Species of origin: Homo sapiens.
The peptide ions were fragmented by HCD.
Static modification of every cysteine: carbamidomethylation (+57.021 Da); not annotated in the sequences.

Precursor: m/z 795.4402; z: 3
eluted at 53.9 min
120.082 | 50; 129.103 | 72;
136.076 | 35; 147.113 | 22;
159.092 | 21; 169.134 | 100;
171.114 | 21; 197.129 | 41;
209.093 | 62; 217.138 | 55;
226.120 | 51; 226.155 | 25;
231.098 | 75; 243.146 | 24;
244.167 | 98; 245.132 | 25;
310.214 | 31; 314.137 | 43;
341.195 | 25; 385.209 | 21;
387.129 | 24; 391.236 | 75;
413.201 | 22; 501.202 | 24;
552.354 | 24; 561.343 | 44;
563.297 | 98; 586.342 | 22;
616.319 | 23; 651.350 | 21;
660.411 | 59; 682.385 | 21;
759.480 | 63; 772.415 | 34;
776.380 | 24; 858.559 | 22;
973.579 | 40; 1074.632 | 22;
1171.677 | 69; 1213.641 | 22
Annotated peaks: 147.113: y1 +K; 244.167: y2 +P; 391.236: y3 +F; 561.343: y5 +AV; 660.411: y6 +V; 759.480: y7 +V; 973.579: y9 +DV; 1074.632: y10 +T; 1171.677: y11 +P; 586.342: y11 2+; 243.146: b2 +NK; 552.354: b5 +PVL; 1213.641: b11; 129.103: y1-H2O; 226.155: y2-H2O; 226.120: b2-NH3; 169.134: internal PV-CO; 171.114: internal VA; 197.129: internal PV; 245.132: internal FP; 310.214: internal PVL; 314.137: internal PTD; 120.082: imm(F)
Possible peptides:
* NKPVLFQGNTNPTDVVVAVFPK (very high, 99%)
PTMs: none
Theoretical neutral mass: 2383.2900 Da
Precursor error: +3.7 ppm
Protein: Neuropilin-1 (NRP1, O14786)
Protein's organism: Homo sapiens
Order not shown by the fragments: N1-K2, P3-L5, F6-N11, D14-V15, A18-V19